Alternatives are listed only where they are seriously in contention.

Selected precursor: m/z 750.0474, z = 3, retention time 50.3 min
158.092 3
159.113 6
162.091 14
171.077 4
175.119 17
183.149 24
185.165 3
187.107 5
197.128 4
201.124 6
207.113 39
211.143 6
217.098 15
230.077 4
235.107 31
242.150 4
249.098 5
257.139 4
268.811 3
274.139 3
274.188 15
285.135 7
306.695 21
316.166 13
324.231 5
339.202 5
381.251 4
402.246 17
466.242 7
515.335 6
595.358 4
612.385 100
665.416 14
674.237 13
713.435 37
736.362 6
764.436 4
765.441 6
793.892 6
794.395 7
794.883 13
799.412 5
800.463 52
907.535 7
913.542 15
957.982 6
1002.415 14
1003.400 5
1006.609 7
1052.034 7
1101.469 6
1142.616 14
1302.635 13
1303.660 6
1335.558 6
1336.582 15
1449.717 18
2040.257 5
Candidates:
  FSVSLQHFC(+57.02)GGDLSTPIQVR, 99%
Modifications: carbamidomethylation on C9
Backbone bonds with an ion: 14 of 19
Protein's organism: Mus musculus
Order not shown by the fragments: F1-S2, S4-Q6, G10-D12
Fragment ions: y_5 at 612.385; y_7 at 800.463; a_2 at 207.113; y_6 at 713.435; b_2 at 235.107; internal PI-CO at 183.149; y_5^2 at 306.695; y_13 at 1449.717; y_1 at 175.119; y_3 at 402.246; y_2 at 274.188; b_2-H2O at 217.098; y_8 at 913.542; y_11 at 1142.616; b_3-H2O at 316.166; y_12 at 1302.635; internal HF at 285.135; internal SLQH at 466.242; y_14^2 iso1 at 794.395; y_4 at 515.335; internal SV-CO at 159.113; y_14^2 at 793.892; y_17^2 at 957.982; internal PI at 211.143; internal SL at 201.124; internal PIQ at 339.202; b_7 at 799.412; internal SV at 187.107; internal GGD at 230.077; y_5-NH3 at 595.358; internal HF-CO at 257.139; internal LQ at 242.150; internal SVS at 274.139; y_1-NH3 at 158.092

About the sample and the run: Source organism: Mus musculus. EVs isolated from conditioned media of GAN-KP cells; proteins analysed by LC-MS/MS on a Q Exactive and searched against SwissProt Mus musculus. Experimental condition: strain: GAN-KP gastric cancer cells; material: extracellular vesicles from conditioned medium. Proteins were subjected to digestion with trypsin. Tandem mass spectra were obtained on Q Exactive.